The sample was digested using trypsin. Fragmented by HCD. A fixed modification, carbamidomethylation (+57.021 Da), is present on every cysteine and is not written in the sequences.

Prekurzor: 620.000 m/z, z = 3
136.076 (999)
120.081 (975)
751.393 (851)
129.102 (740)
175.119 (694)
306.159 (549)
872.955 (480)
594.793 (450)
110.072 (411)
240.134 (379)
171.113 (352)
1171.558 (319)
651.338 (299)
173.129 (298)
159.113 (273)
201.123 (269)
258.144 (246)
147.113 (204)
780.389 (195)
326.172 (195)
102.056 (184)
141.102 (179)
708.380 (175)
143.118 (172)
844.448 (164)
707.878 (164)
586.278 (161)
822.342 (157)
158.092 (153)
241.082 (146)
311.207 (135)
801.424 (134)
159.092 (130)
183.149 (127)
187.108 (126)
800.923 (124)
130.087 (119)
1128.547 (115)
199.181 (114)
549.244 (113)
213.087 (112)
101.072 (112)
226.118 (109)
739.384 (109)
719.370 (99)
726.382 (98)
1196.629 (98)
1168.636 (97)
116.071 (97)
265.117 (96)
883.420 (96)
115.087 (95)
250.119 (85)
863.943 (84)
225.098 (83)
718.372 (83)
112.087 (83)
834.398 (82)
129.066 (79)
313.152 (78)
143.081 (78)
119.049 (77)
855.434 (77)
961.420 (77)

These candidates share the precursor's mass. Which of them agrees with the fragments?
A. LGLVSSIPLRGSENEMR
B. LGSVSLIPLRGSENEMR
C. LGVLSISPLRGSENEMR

B, LGSVSLIPLRGSENEMR. Matching b and y ions: 9 for A, 13 for B and 8 for C.

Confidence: very high, 99%
Fragment ions: 175.12 -> y1; 306.16 -> y2; 549.24 -> y4; 822.34 -> y7; 594.79 -> y10^2; 651.34 -> y11^2; 707.88 -> y12^2; 751.39 -> y13^2; 800.92 -> y14^2; 844.45 -> y15^2; 872.96 -> y16^2; 171.11 -> b2; 258.14 -> b3; 158.09 -> y1-NH3; 961.42 -> y8-NH3; 1171.56 -> y10-NH3; 586.28 -> y10-NH3^2; 863.94 -> y16-H2O^2; 240.13 -> b3-H2O; 143.12 -> a2; 159.11 -> internal-SV-CO; 173.13 -> internal-SL-CO; 187.11 -> internal-SV; 201.12 -> internal-SL; 102.06 -> imm(E); 112.09 -> imm(R-NH3); 708.38 -> y12^2 M+1; 801.42 -> y14^2 M+1